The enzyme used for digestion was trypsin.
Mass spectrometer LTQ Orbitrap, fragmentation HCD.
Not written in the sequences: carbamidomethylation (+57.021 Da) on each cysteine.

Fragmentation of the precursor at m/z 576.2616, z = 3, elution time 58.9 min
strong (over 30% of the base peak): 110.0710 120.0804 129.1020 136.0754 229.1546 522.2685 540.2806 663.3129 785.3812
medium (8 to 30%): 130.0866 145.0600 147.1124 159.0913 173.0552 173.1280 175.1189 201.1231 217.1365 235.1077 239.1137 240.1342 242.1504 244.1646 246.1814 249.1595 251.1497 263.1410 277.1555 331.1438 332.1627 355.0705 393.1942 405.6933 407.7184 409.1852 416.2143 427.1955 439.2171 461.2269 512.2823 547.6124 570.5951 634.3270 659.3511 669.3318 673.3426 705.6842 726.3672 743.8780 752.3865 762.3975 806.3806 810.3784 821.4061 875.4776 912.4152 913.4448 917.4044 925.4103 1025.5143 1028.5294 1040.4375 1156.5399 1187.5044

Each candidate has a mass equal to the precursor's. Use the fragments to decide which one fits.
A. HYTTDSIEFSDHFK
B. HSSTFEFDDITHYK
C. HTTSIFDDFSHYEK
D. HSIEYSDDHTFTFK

Answer: C
Matched b and y ion counts: 2 for A, 1 for B, 13 for C and 1 for D.

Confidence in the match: very high
Peaks accounted for: 110.0710 (H immonium), 120.0804 (F immonium), 129.1020 (y1-H2O), 130.0866 (y1-NH3), 136.0754 (Y immonium), 147.1124 (y1), 173.1280 (SI-CO internal), 201.1231 (SI internal), 235.1077 (FS internal), 239.1137 (b2), 332.1627 (y5++), 405.6933 (y6++), 409.1852 (b4-H2O), 427.1955 (b4), 439.2171 (y3), 512.2823 (a5), 522.2685 (b5-H2O), 540.2806 (b5), 663.3129 (y5), 669.3318 (b6-H2O), 810.3784 (y6), 917.4044 (b8), 925.4103 (y7), 1040.4375 (y8), 1187.5044 (y9)